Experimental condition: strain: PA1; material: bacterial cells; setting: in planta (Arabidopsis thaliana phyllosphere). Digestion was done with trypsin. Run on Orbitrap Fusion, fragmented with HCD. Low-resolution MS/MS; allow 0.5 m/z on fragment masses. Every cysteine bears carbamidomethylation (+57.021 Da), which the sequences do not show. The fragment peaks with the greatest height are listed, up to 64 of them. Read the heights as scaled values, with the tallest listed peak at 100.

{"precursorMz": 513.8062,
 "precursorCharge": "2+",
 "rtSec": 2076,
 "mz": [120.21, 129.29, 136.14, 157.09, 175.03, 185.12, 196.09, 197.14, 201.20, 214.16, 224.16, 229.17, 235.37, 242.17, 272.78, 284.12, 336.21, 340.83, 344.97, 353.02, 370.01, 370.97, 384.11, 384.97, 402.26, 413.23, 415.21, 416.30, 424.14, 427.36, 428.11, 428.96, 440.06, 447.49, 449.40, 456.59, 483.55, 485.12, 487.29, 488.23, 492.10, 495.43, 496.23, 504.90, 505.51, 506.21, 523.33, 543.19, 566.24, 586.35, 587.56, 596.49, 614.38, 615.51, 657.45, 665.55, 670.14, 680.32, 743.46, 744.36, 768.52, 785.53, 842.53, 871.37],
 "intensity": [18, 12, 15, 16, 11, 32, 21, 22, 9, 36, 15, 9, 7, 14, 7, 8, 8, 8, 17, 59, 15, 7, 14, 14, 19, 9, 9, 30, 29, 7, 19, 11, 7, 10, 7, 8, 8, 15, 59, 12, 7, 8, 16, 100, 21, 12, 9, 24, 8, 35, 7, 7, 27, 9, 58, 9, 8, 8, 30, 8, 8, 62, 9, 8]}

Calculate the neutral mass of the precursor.
The expression (m/z − 1.00728) × 2 evaluates to 1025.598 Da.

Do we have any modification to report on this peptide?
No modification to report.

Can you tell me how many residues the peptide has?
A total of 10 residues.

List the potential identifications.
QLQAVAAVAR, probability 0.99

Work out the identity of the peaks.
y(1)-H2O 157.09
y(1) 175.03
a(2) 214.16
b(2)-H2O 224.16
y(2)-NH3 229.17
b(2) 242.17
b(3) 370.01
a(4) 413.23
y(4) 416.30
b(4)-NH3 424.14
y(5) 487.29
y(5) isotope 488.23
p-H2O++ 504.90
b(5)-NH3 523.33
y(6) 586.35
y(7) 657.45
y(8)-NH3 768.52
y(8) 785.53